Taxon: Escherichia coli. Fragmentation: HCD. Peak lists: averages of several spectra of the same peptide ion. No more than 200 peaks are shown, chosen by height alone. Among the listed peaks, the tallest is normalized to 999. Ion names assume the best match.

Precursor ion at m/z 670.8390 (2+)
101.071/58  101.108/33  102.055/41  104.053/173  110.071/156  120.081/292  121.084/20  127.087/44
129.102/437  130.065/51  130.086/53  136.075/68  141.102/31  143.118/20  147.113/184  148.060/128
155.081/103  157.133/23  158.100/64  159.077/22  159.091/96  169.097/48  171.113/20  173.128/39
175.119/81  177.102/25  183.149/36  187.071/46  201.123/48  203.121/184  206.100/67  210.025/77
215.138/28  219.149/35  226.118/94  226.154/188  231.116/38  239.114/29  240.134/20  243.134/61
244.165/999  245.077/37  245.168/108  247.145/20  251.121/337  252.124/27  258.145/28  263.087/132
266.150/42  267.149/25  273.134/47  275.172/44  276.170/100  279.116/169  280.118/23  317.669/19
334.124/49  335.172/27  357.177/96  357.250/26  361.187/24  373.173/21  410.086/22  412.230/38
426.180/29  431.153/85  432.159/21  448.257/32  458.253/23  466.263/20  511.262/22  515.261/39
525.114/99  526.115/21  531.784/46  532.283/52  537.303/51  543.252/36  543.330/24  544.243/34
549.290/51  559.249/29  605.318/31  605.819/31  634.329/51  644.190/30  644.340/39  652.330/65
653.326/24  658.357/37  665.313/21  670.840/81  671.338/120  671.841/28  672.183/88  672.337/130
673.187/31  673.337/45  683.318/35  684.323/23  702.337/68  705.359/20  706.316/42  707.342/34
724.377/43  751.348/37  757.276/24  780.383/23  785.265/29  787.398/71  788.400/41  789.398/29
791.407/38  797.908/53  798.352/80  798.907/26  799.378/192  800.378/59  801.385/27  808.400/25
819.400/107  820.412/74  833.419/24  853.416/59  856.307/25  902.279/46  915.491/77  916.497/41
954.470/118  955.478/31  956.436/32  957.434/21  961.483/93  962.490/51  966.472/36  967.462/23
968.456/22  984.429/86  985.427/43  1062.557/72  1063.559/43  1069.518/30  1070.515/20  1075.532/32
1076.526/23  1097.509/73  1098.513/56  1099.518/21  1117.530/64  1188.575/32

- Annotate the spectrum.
  y1 = 147.113, y2 = 244.165, y3 = 357.250, y4 = 543.330, y5 = 658.357, y6 = 787.398, y7 = 915.491, y7²⁺ = 458.253, y8 = 1062.557, y8²⁺ = 531.784, y9²⁺ = 605.318, b2 = 279.116, b3 = 426.180, b5 = 683.318, b6 = 798.352, b7 = 984.429, b8 = 1097.509, y1-H2O = 129.102, y1-NH3 = 130.086, y2-H2O = 226.154, b5-H2O = 665.313, a2 = 251.121, a7 = 956.436, a8 = 1069.518, p²⁺ = 670.840, int(KED) = 373.173, int(EDW) = 431.153, int(EDWI) = 544.243, int(KEDW) = 559.249, imm K = 101.108, imm E = 102.055, imm M = 104.053, imm F = 120.081, imm W = 159.091, imm F M+1 = 121.084, y2 M+1 = 245.168, a2 M+1 = 252.124, b2 M+1 = 280.118, int(EDW) M+1 = 432.159, y8²⁺ M+1 = 532.283, y9²⁺ M+1 = 605.819, p²⁺ M+1 = 671.338, p²⁺ M+2 = 671.841, b5 M+1 = 684.323, y6 M+1 = 788.400, y6 M+2 = 789.398, y7 M+1 = 916.497, a7 M+1 = 957.434, b7 M+1 = 985.427, y8 M+1 = 1063.559, a8 M+1 = 1070.515, b8 M+1 = 1098.513, b8 M+2 = 1099.518

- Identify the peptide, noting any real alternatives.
  1. MFFKEDWIPK, probability 99%

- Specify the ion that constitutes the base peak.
  The ion y2 gives the peak at m/z 244.165; it corresponds to the last 2 residues (PK), charge 1+.